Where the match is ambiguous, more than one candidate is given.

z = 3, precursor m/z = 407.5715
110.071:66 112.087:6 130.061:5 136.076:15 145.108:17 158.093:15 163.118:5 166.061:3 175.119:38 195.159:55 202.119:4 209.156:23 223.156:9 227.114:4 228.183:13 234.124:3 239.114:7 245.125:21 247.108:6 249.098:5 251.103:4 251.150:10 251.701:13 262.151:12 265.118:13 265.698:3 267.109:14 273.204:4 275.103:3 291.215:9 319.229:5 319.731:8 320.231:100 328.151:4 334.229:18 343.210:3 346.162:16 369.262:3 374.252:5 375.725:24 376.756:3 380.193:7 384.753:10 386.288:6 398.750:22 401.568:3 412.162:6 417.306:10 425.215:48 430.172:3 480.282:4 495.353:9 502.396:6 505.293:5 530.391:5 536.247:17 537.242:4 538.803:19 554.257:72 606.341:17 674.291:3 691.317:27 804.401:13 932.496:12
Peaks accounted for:
175.119 y1 +R
262.151 y2 +S
425.215 y3 +Y
554.257 y4 +E
691.317 y5 +H
346.162 y5 2+
804.401 y6 +L
417.306 b1 +[+144.1021]-K[+144.1021]
209.156 b1 2+
530.391 b2 +L
265.698 b2 2+
334.229 b3 2+ +H
398.750 b4 2+ +E
480.282 b5 2+ +Y
158.093 y1-NH3
245.125 y2-NH3
536.247 y4-H2O
674.291 y5-NH3
502.396 a2
401.568 parent-H2O 3+
223.156 LH-CO internal
239.114 HE-CO internal
249.098 HE-H2O internal
251.103 YS internal
251.150 LH internal
267.109 HE internal
380.193 LHE internal
412.162 HEY-H2O internal
430.172 HEY internal
110.071 Imm-H
112.087 Imm-R-NH3
136.076 Imm-Y
145.108 intact tag
Call: [+144.1021]-K[+144.1021]LHEYSR [99%]
Modified residues: an iTRAQ 4-plex tag on the N-terminus and an iTRAQ 4-plex tag on K1 | Chemical formula: C49[13C]6H89N15[15N]2O14 | Monoisotopic mass: 1219.6917 Da | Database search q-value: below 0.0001 | Taxon: Mus musculus

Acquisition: The analysed material came from Mus musculus. The sample: material: sperm; itraq mix: Cmtm4 knockout and wild type. Enzymatic digestion was performed using trypsin. The instrument in this experiment was Q Exactive.